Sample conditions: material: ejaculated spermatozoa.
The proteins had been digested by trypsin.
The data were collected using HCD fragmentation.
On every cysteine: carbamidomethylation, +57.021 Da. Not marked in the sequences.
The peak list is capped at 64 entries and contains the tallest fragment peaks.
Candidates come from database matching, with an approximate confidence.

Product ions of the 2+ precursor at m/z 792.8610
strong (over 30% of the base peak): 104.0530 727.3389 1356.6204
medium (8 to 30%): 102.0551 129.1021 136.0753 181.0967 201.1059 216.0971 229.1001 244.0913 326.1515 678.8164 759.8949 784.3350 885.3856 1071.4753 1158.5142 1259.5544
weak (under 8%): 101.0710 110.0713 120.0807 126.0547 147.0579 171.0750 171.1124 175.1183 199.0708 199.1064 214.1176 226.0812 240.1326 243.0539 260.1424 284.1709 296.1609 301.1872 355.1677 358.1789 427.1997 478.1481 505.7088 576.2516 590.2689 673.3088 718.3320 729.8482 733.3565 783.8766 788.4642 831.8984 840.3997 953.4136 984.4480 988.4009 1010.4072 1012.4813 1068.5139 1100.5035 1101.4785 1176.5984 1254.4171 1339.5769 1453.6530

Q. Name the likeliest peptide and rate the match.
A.
1. MPPTSSVTSCFQSR (firm, 99%)

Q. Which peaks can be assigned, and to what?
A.
175.1183,y1 +R
784.3350,y6
885.3856,y7 +T
984.4480,y8 +V
1071.4753,y9 +S
1158.5142,y10 +S
1259.5544,y11 +T
1356.6204,y12 +P
678.8164,y12++
1453.6530,y13 +P
727.3389,y13++
229.1001,b2 +MP
326.1515,b3 +P
427.1997,b4 +T
1339.5769,y12-NH3
718.3320,y13-H2O++
201.1059,a2
171.1124,internal-PT-CO
181.0967,internal-PT-H2O
199.1064,internal-PT
216.0971,internal-QS
296.1609,internal-PPT
101.0710,immonium Q
104.0530,immonium M
120.0807,immonium F

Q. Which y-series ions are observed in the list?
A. y1, y6, y7, y8, y9, y10, y11, y12 and y13.